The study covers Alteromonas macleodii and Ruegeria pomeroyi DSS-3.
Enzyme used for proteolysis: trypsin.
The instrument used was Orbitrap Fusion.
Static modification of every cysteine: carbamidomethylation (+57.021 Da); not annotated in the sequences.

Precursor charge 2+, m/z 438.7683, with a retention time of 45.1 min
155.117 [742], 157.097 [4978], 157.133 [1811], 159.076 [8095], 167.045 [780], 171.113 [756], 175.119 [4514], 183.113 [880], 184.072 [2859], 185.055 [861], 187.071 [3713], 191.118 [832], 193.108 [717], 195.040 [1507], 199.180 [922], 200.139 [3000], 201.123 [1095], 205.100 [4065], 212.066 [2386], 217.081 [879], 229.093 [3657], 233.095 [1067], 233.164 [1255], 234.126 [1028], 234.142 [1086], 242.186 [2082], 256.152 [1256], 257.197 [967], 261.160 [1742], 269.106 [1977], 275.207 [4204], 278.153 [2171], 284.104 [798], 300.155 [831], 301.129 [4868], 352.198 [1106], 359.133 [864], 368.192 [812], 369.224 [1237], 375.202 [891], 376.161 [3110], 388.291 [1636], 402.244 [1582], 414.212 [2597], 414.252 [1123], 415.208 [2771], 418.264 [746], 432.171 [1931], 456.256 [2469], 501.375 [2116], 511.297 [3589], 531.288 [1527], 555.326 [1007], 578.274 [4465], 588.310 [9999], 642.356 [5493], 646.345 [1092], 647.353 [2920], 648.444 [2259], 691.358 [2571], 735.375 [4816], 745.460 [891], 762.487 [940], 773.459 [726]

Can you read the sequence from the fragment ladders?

Since the precursor at m/z 438.7683 has charge 2+, its neutral mass is 875.522 Da.

From the C-terminus, the y series, with water plus one proton (19.018) as its origin:
y2 275.207: +256.189 = possibly K + K
y3 388.291: +113.084 = L/I
y4 501.375: +113.084 = L/I
y5 648.444: +147.069 = F
y6 762.487: +114.043 = N
Interval from the last y ion to the full peptide (MH+): 114.04 = N

The b ions, taken from the N-terminus, build up from a proton (1.007):
b2 229.093: +228.086 = a gap consistent with M + P, or N + N
b3 376.161: +147.068 = F

These steps get as far as NNFLL[256.189 Da], leaving the gaps open. L stands for leucine or isoleucine, which have the same mass.

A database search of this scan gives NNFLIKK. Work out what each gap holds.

KK weighs 256.190, for the gap of 256.189.
Calculated mass 875.523 Da; observed 875.522 Da.

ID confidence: 99%
Assigned peaks:
ion	m/z
b2-17	212.066
b2	229.093
y2-18	257.197
y2	275.207
b3-17	359.133
b3	376.161
y3	388.291
y4	501.375
y5	648.444
y6-17	745.460
y6	762.487
Probably mixed in: AAFGEQVR (2+, m/z 439.23): y1 175.119, y3 402.244, y4 531.288, y5 588.310, y6 735.375